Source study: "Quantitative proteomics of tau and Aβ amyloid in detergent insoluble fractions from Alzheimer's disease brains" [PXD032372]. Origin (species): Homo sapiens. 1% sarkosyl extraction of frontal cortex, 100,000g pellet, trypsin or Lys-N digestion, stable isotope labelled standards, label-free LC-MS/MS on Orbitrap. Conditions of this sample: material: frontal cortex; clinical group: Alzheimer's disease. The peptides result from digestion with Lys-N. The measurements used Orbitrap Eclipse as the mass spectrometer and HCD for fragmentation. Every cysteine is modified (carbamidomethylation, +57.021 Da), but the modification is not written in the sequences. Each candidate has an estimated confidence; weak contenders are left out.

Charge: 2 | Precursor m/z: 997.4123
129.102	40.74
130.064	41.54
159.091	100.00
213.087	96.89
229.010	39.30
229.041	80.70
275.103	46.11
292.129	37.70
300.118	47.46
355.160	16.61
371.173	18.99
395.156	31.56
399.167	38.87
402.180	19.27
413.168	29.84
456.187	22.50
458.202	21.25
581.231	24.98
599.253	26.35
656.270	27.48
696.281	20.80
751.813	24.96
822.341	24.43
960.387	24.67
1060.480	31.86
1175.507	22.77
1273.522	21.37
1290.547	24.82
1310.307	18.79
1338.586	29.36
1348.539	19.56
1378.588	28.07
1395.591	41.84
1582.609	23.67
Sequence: (ac)-ASPDWGYDDKNGPEQWS, 90%
Modifications: acetylation on the N-terminus | Formula: C88H116N22O32 | Monoisotopic mass: 1992.8126 Da | Intensity explained: 46% | Cleavages seen: 7 of 16 | From protein: Carbonic anhydrase 1 (CA1, P00915) | Residues: 2-18 | Order taken from the database: A1-D4, D9-G12, P13-Q15, W16-S17
What each peak is: {"Imm-W": 159.09, "y2": 292.13, "b4-H2O": 395.16, "int PDW": 399.17, "y3-H2O": 402.18, "b4": 413.17, "b5-H2O": 581.23, "b5": 599.25, "b6": 656.27, "y9": 1060.48, "y10": 1175.51, "b11-H2O": 1273.52, "y11": 1338.59, "b12": 1348.54, "y12-NH3": 1378.59, "y12": 1395.59}